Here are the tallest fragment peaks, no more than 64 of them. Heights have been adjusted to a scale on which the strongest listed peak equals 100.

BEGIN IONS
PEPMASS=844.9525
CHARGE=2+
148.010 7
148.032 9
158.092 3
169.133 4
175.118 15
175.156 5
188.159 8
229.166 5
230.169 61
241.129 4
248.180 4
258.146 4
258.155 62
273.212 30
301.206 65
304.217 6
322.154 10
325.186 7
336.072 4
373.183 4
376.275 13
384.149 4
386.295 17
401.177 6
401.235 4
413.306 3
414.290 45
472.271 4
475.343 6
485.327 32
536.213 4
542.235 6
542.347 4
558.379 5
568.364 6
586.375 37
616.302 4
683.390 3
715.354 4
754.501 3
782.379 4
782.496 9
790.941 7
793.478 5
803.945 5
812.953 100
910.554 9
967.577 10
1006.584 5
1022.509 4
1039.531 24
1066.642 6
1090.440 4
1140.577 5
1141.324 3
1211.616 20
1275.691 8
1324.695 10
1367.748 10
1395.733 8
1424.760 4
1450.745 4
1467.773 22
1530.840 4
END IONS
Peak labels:
158.092 → y1-NH3
175.118 → y1
230.169 → cleaved tag
258.155 → y2-CH4SO
273.212 → a1
301.206 → b1
322.154 → y2
325.186 → int(PVQ)
373.183 → y3-CH4SO
386.295 → a2
414.290 → b2
485.327 → b3
558.379 → a4
568.364 → b4-H2O
586.375 → b4
715.354 → y6-CH4SO
754.501 → a6
782.496 → b6
812.953 → precursor-CH4SO 2+
910.554 → b7
967.577 → b8
1039.531 → y9-CH4SO
1066.642 → b9
1140.577 → y10-CH4SO
1211.616 → y11-CH4SO
1324.695 → y12-CH4SO
1367.748 → b11
Putative peptide: (+229.16)-AIATPVQGVWDM(+15.99)R, 0.99
Modified residues: a TMT 6/10/11-plex tag on the N-terminus and oxidation on M12
Calculated monoisotopic mass: 1687.8919 Da
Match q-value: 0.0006
Measured neutral mass: 1687.890 Da

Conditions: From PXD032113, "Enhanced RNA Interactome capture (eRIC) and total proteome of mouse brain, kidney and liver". Sampled organism(s): Mus musculus. Experimental condition: strain: C57BL/6J; genotype: wild type. For digestion, trypsin was used. The spectra were recorded on Orbitrap Fusion Lumos.